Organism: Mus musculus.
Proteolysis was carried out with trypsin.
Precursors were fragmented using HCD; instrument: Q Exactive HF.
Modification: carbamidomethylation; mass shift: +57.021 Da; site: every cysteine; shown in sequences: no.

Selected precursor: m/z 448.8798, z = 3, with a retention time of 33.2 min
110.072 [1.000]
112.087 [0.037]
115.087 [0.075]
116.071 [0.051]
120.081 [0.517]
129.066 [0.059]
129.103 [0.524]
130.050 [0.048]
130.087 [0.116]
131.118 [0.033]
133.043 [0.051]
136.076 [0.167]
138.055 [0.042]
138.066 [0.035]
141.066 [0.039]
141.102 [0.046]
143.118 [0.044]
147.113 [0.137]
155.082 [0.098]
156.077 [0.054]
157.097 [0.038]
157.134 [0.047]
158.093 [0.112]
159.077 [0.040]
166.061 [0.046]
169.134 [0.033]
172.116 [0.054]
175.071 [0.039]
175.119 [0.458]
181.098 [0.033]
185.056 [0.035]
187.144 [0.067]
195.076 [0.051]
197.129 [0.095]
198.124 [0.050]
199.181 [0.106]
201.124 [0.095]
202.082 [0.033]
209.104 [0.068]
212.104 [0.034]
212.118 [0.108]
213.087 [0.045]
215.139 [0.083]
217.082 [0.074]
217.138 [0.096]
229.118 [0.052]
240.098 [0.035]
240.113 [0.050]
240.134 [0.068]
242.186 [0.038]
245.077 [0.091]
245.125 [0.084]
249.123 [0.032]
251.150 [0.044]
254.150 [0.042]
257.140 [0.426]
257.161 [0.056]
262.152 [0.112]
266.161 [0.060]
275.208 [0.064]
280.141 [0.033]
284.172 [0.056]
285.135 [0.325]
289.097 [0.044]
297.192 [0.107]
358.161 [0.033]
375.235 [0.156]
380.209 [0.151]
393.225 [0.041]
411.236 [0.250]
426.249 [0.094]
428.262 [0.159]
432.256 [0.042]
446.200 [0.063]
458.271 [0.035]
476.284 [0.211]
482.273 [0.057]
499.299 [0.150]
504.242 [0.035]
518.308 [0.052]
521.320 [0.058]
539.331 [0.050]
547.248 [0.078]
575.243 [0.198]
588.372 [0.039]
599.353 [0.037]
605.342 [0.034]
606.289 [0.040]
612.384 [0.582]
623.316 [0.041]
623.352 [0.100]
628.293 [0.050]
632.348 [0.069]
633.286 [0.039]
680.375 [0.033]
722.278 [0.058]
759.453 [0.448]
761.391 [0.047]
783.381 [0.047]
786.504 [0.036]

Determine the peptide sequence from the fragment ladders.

Precursor m/z 448.8798, charge 3+, neutral mass 1343.618 Da.

y series | from C-terminus | start H2O + H+ (19.018):
y1 175.119: +156.101 = R
y2 262.152: +87.033 = S
y3 375.235: +113.083 = L/I
y4 476.284: +101.049 = T
y5 623.352: +147.068 = F
Interval from the last y ion to the full peptide (MH+): 721.27 = unidentified residues

Series: b; read from: N-terminus; start: a proton (1.007):
b2 175.071: +174.064 = tentatively S + S
b4 446.200: +271.129 = a gap (could be D + R, in either order)
b5 575.243: +129.043 = E
b6 722.278: +147.035 = M(+15.99)

Reading, N- to C-terminus: [174.064][271.129]EM[Oxidation]FTLSR (unresolved stretches are given as masses). Read L as L or I.

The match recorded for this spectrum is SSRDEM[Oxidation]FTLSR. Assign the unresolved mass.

- SS: calculated 174.064, observed 174.064
- RD: calculated 271.128, observed 271.129
Total: 1343.614 Da calculated, 1343.618 Da from the precursor.

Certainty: very high
Assignments:
175.119: y1
262.152: y2
375.235: y3
476.284: y4
623.352: y5
175.071: b2
446.200: b4
575.243: b5
722.278: b6
158.093: y1-NH3
245.125: y2-NH3
458.271: y4-H2O
605.342: y5-H2O
547.248: a5
112.087: immonium R-NH3
120.081: immonium F